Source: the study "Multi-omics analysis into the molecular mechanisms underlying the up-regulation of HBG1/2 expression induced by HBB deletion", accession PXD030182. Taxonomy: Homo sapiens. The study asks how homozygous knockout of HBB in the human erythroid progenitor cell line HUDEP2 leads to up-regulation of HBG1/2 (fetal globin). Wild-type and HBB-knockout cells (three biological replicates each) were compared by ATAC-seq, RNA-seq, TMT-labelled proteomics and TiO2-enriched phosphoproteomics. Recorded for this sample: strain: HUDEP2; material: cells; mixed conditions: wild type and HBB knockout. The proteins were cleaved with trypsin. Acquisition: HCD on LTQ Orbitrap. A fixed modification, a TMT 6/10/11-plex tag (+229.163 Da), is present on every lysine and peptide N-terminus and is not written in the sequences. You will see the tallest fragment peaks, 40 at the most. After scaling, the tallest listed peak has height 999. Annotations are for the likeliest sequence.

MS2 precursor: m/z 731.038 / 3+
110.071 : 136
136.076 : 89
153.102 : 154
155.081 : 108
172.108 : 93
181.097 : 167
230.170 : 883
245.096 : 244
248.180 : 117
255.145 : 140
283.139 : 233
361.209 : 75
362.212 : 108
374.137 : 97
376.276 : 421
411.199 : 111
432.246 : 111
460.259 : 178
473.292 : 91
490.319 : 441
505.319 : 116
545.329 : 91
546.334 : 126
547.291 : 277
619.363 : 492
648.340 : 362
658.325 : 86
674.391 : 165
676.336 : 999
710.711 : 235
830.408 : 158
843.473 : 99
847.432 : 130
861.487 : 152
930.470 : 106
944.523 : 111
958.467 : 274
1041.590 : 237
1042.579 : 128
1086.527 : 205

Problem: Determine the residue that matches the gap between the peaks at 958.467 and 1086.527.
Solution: The interval measures 128.060 and matches glutamine (Q), residue mass 128.059.

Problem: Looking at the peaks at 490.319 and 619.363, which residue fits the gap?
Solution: Subtraction gives 129.044, which matches the residue mass of glutamate (E) (129.043).

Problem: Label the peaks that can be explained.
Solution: 155.08 PG internal, 230.17 cleaved tag, 245.10 PM(+15.99) internal, 283.14 PGQ internal, 374.14 PM(+15.99)E internal, 376.28 y1, 411.20 PGQQ internal, 460.26 b2, 473.29 y2-NH3, 490.32 y2, 547.29 b3, 619.36 y3, 648.34 a4, 658.33 b4-H2O, 676.34 b4, 830.41 b6, 843.47 y5-H2O, 861.49 y5, 930.47 a7, 944.52 y6-CH4SO, 958.47 b7, 1086.53 b8

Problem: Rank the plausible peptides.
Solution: TESEPGQQPM(+15.99)ELENK [firm]

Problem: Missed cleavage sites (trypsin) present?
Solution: The peptide contains none.

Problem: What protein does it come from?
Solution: FAST kinase domain-containing protein 5, mitochondrial (FASTKD5, Q7L8L6), residues 646 to 660.

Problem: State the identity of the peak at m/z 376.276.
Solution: That's y1 at m/z 376.276, in other words the last residue (K), charge 1+.